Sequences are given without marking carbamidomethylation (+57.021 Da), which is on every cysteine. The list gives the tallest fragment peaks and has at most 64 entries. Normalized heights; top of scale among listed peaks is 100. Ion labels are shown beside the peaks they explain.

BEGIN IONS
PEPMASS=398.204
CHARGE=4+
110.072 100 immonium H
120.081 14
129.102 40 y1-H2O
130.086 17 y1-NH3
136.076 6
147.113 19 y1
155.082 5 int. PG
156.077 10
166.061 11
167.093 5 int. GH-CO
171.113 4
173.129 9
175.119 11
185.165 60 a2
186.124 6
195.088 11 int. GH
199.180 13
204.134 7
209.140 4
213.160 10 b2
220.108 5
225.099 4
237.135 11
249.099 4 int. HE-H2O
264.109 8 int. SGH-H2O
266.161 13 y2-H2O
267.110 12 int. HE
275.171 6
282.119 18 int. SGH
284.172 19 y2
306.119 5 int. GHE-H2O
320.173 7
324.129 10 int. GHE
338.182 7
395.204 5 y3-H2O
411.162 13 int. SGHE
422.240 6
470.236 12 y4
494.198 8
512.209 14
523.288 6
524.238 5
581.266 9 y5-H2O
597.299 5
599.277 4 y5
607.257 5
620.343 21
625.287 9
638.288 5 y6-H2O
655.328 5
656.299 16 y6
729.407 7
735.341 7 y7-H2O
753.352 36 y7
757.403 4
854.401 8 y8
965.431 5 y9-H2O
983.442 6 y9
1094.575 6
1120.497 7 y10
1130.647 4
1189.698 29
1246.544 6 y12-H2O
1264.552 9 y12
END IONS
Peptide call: VILSGHETPGEGEHK
Estimated probability: 0.99
Alternative assignments: none
Modified residues: none | Intensity explained: 65%

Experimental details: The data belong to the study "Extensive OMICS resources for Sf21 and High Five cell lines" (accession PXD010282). Species in the dataset: Spodoptera frugiperda and Trichoplusia ni. Sample details: strain: Sf21; material: cells; extract: tryptic peptides, high pH reversed-phase prefractionated; method: MaxQuant Andromeda peak list, HCD FTMS. The proteins underwent trypsin digestion. Multiply charged fragments may be listed at their singly charged m/z, since the data were charge-deconvoluted.